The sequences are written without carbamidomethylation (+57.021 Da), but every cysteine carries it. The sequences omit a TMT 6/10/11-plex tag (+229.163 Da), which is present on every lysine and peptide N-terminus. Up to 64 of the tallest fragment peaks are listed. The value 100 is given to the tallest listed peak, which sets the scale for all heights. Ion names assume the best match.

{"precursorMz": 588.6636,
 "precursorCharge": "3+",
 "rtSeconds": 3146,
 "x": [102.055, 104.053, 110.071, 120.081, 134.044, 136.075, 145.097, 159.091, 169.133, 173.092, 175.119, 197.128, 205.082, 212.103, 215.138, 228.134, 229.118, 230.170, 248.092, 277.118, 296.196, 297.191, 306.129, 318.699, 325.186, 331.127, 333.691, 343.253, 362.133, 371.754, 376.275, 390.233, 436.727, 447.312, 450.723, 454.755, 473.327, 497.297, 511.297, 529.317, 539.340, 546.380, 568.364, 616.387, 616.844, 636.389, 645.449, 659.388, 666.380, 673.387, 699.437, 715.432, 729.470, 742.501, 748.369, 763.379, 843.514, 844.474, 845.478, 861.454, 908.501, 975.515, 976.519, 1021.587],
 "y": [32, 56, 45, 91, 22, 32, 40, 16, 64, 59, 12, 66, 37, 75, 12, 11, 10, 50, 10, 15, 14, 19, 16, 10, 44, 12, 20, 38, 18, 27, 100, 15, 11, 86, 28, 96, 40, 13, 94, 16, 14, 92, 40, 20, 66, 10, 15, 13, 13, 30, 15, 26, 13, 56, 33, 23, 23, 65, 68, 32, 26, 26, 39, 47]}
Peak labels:
* 134.044 = y1
* 205.082 = y2
* 306.129 = y3
* 529.317 = b3
* 666.380 = b4
* 333.691 = b4++
* 390.233 = b5++
* 908.501 = b6
* 454.755 = b6++
* 1021.587 = b7
* 511.297 = b7++
* 616.844 = b9++
* 673.387 = b10++
* 325.186 = internal IPN
* 102.055 = imm. E
* 110.071 = imm. H
* 230.170 = tag ion
Call: ALDHLEIPNIITAD
Confidence: 98%
Mods: only the fixed ones
Formula: C76[13C]4H131N18[15N]O25
Calculated mass: 1762.9668 Da
Intensity explained: 29%
Bond coverage: 10 of 13
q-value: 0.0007
Cleavage: one end was not made by the enzyme
Order not shown by the fragments: A1-D3, P8-N9

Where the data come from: The sample analysed here came from Oceanidesulfovibrio marinus. Cleavage enzyme: trypsin. Acquisition: HCD on Q Exactive Plus.